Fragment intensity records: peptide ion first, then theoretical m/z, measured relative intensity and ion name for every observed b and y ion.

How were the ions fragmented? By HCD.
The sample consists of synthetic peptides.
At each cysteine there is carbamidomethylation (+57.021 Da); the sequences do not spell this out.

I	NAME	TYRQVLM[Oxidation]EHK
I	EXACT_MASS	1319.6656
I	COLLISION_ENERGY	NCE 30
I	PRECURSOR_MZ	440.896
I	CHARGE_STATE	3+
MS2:
147.1128 (241) = y1
211.1133 (17) = b3++
265.1183 (86) = b2
275.1426 (328) = b4++
280.6285 (34) = y4++
284.1717 (621) = y2
324.6768 (155) = b5++
337.1705 (138) = y5++
381.2189 (34) = b6++
386.7047 (17) = y6++
413.2143 (190) = y3
421.2194 (293) = b3
528.7845 (569) = y8++
549.2780 (948) = b4
560.2497 (948) = y4
610.3162 (811) = y9++
648.3464 (1000) = b5
673.3338 (604) = y5
761.4304 (138) = b6

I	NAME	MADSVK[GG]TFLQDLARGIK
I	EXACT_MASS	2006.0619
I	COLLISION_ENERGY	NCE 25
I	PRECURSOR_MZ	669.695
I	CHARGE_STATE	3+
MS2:
147.1128 (30) = y1
203.0849 (190) = b2
318.1118 (100) = b3
329.2239 (20) = y6++
405.1439 (50) = b4
450.7667 (20) = y8++
504.2122 (30) = b5
580.8430 (30) = y10++
631.3668 (120) = y11++
657.4406 (30) = y6
746.3502 (30) = b6
752.4357 (350) = y12++
772.4676 (40) = y7
801.9699 (130) = y13++
845.4860 (370) = y14++
874.4434 (30) = b15++
900.5261 (40) = y8
902.9995 (1000) = y15++
930.9855 (30) = b16++
938.5180 (600) = y16++
994.4662 (30) = b8

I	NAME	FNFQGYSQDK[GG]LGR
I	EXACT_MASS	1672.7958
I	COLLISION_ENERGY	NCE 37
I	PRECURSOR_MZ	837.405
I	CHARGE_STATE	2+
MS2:
175.1190 (110) = y1
232.1404 (180) = y2
262.1186 (690) = b2
345.2245 (130) = y3
409.1870 (130) = b3
459.2436 (10) = y7++
537.2456 (10) = b4
587.3624 (450) = y4
702.3893 (180) = y5
830.4479 (150) = y6
917.4799 (520) = y7
1080.5432 (260) = y8
1137.5647 (1000) = y9
1265.6233 (250) = y10
1412.6917 (130) = y11

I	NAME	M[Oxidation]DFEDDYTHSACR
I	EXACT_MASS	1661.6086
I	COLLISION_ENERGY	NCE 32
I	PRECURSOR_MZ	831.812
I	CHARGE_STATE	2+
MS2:
175.1190 (210) = y1
263.0696 (920) = b2
335.1496 (210) = y2
366.1663 (30) = y6++
406.1867 (350) = y3
410.1380 (700) = b3
447.6980 (60) = y7++
493.2188 (1000) = y4
505.2114 (150) = y8++
539.1806 (120) = b4
562.7249 (180) = y9++
627.2462 (160) = y10++
630.2776 (950) = y5
654.2076 (90) = b5
700.7804 (610) = y11++
731.3253 (970) = y6
758.2939 (150) = y12++
769.2345 (90) = b6
894.3887 (790) = y7
932.2979 (40) = b7
1009.4156 (570) = y8
1033.3455 (10) = b8
1124.4425 (910) = y9
1170.4044 (30) = b9
1253.4851 (650) = y10
1400.5536 (260) = y11
1515.5804 (80) = y12

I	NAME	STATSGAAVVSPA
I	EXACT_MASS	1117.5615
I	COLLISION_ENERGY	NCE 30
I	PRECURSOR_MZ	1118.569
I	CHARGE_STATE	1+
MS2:
187.1077 (406) = y2
260.1241 (135) = b3
274.1397 (189) = y3
576.2624 (392) = b7
647.2995 (865) = b8
746.3679 (1000) = b9
845.4363 (311) = b10
932.4683 (257) = b11

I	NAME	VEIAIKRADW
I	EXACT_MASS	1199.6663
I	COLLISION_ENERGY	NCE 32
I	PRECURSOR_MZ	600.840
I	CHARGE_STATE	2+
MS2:
205.0972 (100) = y1
229.1183 (860) = b2
342.2024 (250) = b3
394.7243 (90) = y6++
413.2395 (180) = b4
430.2429 (260) = y7++
486.7849 (620) = y8++
498.7955 (180) = b9++
547.2623 (150) = y4
551.3062 (270) = y9++
675.3573 (460) = y5
788.4413 (530) = y6
859.4785 (1000) = y7
972.5625 (610) = y8
996.5837 (40) = b9
1101.6051 (110) = y9

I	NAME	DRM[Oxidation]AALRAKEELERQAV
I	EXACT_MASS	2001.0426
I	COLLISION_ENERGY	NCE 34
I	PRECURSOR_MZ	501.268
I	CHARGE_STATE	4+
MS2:
118.0863 (625) = y1
189.1234 (143) = y2
210.0890 (71) = b3++
245.6076 (18) = b4++
272.1353 (54) = b2
281.1261 (18) = b5++
358.2085 (54) = y6++
386.8731 (71) = b10+++
415.7187 (89) = b7++
419.1707 (71) = b3
422.7298 (36) = y7++
429.8873 (143) = b11+++
451.2373 (196) = b8++
467.5820 (125) = b12+++
473.2831 (393) = y4
490.2079 (107) = b4
510.5962 (18) = b13+++
515.2847 (214) = b9++
528.6337 (54) = y14+++
551.2986 (36) = y9++
561.2449 (71) = b5
562.6299 (464) = b14+++
579.8060 (161) = b10++
586.8171 (36) = y10++
602.3256 (1000) = y5
605.3161 (500) = b15+++
628.9951 (589) = b16+++
644.3273 (268) = b11++
700.8694 (54) = b12++
715.4097 (339) = y6
756.9283 (18) = y13++
765.3907 (36) = b13++
844.4523 (107) = y7

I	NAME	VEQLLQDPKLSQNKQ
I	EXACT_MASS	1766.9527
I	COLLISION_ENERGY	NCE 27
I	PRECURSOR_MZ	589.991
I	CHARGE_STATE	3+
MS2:
147.0764 (210) = y1
229.1183 (1000) = b2
275.1714 (90) = y2
357.1768 (630) = b3
389.2143 (50) = y3
423.2456 (20) = y7++
470.2609 (210) = b4
471.7720 (940) = y8++
517.2729 (20) = y4
529.2855 (120) = y9++
583.3450 (50) = b5
593.3148 (230) = y10++
604.3049 (80) = y5
649.8568 (420) = y11++
706.3988 (390) = y12++
711.4036 (10) = b6
717.3890 (60) = y6
770.4281 (450) = y13++
826.4305 (80) = b7
834.9494 (170) = y14++
942.5367 (220) = y8
1057.5636 (40) = y9
1185.6222 (20) = y10
1298.7063 (20) = y11

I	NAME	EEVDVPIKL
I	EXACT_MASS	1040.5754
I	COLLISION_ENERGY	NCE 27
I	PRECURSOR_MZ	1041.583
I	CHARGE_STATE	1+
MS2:
259.0925 (40) = b2
260.1969 (230) = y2
373.2809 (30) = y3
470.3337 (1000) = y4
473.1878 (190) = b4
569.4021 (200) = y5
572.2562 (90) = b5
669.3090 (30) = b6
684.4291 (30) = y6
782.3931 (30) = b7
783.4974 (40) = y7

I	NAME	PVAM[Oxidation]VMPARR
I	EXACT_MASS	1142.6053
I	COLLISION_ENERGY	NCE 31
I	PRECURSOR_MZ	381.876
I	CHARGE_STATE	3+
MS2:
175.1190 (963) = y1
197.1284 (444) = b2
250.1586 (296) = y4++
268.1656 (74) = b3
315.6789 (222) = y5++
365.2130 (296) = y6++
415.2010 (222) = b4
438.7307 (111) = y7++
474.2493 (1000) = y8++
499.3099 (815) = y4
514.2694 (74) = b5
523.7835 (481) = y9++
630.3504 (259) = y5
729.4188 (111) = y6